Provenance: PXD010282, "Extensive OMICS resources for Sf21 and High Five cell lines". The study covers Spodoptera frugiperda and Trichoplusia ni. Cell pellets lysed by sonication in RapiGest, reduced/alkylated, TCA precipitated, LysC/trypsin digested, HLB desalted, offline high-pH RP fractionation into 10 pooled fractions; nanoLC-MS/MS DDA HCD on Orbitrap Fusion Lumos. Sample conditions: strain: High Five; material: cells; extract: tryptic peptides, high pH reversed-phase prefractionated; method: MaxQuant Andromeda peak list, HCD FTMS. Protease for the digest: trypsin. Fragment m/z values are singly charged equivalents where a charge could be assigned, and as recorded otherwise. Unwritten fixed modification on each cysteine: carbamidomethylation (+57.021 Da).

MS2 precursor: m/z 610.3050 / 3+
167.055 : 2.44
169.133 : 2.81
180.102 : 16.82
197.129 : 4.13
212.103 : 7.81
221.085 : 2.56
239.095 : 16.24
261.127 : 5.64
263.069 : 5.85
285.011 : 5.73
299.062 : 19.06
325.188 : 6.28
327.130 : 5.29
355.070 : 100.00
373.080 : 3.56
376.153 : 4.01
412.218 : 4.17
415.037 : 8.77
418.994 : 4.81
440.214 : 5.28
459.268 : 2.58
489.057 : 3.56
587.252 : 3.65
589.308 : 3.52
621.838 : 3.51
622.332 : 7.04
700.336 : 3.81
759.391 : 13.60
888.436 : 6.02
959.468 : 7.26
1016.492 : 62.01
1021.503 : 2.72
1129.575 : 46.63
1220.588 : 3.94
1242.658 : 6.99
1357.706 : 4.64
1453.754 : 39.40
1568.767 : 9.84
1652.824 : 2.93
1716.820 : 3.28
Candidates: {"IM(ox)DPNIIGAEHYNVAR": "99%"}
Modifications: oxidation on M2
Theoretical neutral mass: 1827.8938 Da
Share of listed intensity explained: 53%
Bond coverage: 10 of 15
Precursor neutral mass: 1827.893 Da
What each peak is: {"459.268": "y4", "622.332": "y5", "759.391": "y6", "888.436": "y7", "959.468": "y8", "1016.492": "y9", "1129.575": "y10", "1242.658": "y11", "621.838": "y11^2", "1453.754": "y13", "261.127": "b2", "376.153": "b3", "587.252": "b5", "700.336": "b6", "197.129": "b2-CH4SO", "212.103": "internal-PN", "263.069": "internal-M(ox)D", "325.188": "internal-PNI", "327.130": "internal-DPN", "440.214": "internal-DPNI"}